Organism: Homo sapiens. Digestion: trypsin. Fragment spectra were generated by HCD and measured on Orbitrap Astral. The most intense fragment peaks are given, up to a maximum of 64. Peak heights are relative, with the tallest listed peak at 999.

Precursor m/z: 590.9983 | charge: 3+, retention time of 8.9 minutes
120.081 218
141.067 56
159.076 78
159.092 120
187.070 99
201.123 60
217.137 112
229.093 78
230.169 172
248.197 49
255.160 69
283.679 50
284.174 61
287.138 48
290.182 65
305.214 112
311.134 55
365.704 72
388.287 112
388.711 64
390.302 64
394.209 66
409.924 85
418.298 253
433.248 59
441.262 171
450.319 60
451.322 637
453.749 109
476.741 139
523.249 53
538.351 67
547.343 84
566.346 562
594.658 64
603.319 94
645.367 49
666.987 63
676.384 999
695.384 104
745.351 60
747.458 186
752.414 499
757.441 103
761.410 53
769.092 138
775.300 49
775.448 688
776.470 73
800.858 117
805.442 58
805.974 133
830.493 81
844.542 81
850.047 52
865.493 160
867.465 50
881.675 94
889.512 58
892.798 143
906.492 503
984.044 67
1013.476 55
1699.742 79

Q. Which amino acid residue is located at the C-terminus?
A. Lysine, K.

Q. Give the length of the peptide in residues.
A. 10 residues in total.

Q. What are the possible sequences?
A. [+304.2071]-IEEVMIGEDK[+304.2071], 99%

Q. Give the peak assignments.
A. 159.076 internal GE-28 | 187.070 internal GE | 283.679 y2^2 | 305.214 whole tag | 390.302 a1 | 418.298 b1 | 433.248 y5^2 | 451.322 y1 | 547.343 b2 | 566.346 y2 | 676.384 b3 | 695.384 y3 | 747.458 a4 | 752.414 y4 | 757.441 b4-18 | 775.448 b4 | 865.493 y5 | 906.492 b5

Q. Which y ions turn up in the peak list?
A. y1, y2, y3, y4 and y5.